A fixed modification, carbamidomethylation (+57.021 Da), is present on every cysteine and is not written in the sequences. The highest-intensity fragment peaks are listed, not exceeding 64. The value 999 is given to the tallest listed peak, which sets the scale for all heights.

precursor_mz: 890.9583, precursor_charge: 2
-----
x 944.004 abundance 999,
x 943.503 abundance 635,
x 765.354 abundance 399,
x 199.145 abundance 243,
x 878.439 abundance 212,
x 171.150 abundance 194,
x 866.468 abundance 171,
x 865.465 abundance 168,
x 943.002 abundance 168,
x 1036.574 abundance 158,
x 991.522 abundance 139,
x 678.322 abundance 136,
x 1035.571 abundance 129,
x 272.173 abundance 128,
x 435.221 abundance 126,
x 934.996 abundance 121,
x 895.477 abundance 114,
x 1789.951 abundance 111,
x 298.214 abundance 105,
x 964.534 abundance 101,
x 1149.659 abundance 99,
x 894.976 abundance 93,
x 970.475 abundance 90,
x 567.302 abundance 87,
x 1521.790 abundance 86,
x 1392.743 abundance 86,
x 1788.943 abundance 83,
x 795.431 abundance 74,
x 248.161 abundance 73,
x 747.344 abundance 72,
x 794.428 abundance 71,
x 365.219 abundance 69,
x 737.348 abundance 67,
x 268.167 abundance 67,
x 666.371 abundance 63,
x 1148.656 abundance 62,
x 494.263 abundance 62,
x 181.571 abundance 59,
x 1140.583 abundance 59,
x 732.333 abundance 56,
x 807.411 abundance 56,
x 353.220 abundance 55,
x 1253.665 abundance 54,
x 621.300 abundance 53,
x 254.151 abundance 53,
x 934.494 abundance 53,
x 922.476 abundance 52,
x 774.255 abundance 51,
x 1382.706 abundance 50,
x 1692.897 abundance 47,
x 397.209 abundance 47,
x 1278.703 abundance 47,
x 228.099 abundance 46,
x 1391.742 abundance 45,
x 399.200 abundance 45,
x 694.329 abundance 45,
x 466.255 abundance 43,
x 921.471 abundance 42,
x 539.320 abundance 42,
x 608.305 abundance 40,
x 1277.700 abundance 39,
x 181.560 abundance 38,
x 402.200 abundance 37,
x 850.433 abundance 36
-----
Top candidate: NNK(ac)ELK(ac)YLNFSGNR
Certainty: low, 40%
Other candidates: none of these - low, 60%
Neutral mass: 1779.902 Da
Annotation:
-----
x 944.004 abundance 999 annotation ?,
x 943.503 abundance 635 annotation ?,
x 765.354 abundance 399 annotation ?,
x 199.145 abundance 243 annotation ?,
x 878.439 abundance 212 annotation ?,
x 171.150 abundance 194 annotation ?,
x 866.468 abundance 171 annotation ?,
x 865.465 abundance 168 annotation ?,
x 943.002 abundance 168 annotation ?,
x 1036.574 abundance 158 annotation ?,
x 991.522 abundance 139 annotation ?,
x 678.322 abundance 136 annotation ?,
x 1035.571 abundance 129 annotation ?,
x 272.173 abundance 128 annotation ?,
x 435.221 abundance 126 annotation ?,
x 934.996 abundance 121 annotation ?,
x 895.477 abundance 114 annotation ?,
x 1789.951 abundance 111 annotation ?,
x 298.214 abundance 105 annotation ?,
x 964.534 abundance 101 annotation ?,
x 1149.659 abundance 99 annotation ?,
x 894.976 abundance 93 annotation ?,
x 970.475 abundance 90 annotation y8,
x 567.302 abundance 87 annotation ?,
x 1521.790 abundance 86 annotation ?,
x 1392.743 abundance 86 annotation ?,
x 1788.943 abundance 83 annotation ?,
x 795.431 abundance 74 annotation ?,
x 248.161 abundance 73 annotation ?,
x 747.344 abundance 72 annotation ?,
x 794.428 abundance 71 annotation ?,
x 365.219 abundance 69 annotation ?,
x 737.348 abundance 67 annotation ?,
x 268.167 abundance 67 annotation ?,
x 666.371 abundance 63 annotation ?,
x 1148.656 abundance 62 annotation ?,
x 494.263 abundance 62 annotation ?,
x 181.571 abundance 59 annotation ?,
x 1140.583 abundance 59 annotation y9,
x 732.333 abundance 56 annotation ?,
x 807.411 abundance 56 annotation y7,
x 353.220 abundance 55 annotation ?,
x 1253.665 abundance 54 annotation y10,
x 621.300 abundance 53 annotation ?,
x 254.151 abundance 53 annotation ?,
x 934.494 abundance 53 annotation ?,
x 922.476 abundance 52 annotation ?,
x 774.255 abundance 51 annotation ?,
x 1382.706 abundance 50 annotation y11,
x 1692.897 abundance 47 annotation ?,
x 397.209 abundance 47 annotation ?,
x 1278.703 abundance 47 annotation ?,
x 228.099 abundance 46 annotation ?,
x 1391.742 abundance 45 annotation ?,
x 399.200 abundance 45 annotation b3,
x 694.329 abundance 45 annotation y6,
x 466.255 abundance 43 annotation ?,
x 921.471 abundance 42 annotation ?,
x 539.320 abundance 42 annotation ?,
x 608.305 abundance 40 annotation ?,
x 1277.700 abundance 39 annotation ?,
x 181.560 abundance 38 annotation ?,
x 402.200 abundance 37 annotation ?,
x 850.433 abundance 36 annotation ?
-----

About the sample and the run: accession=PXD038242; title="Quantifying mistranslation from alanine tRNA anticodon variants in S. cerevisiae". Source species: Saccharomyces cerevisiae. Sample conditions: material: cells; medium: medium lacking leucine and uracil. Digest: trypsin. The spectra come from Orbitrap Eclipse, and fragmentation was by HCD.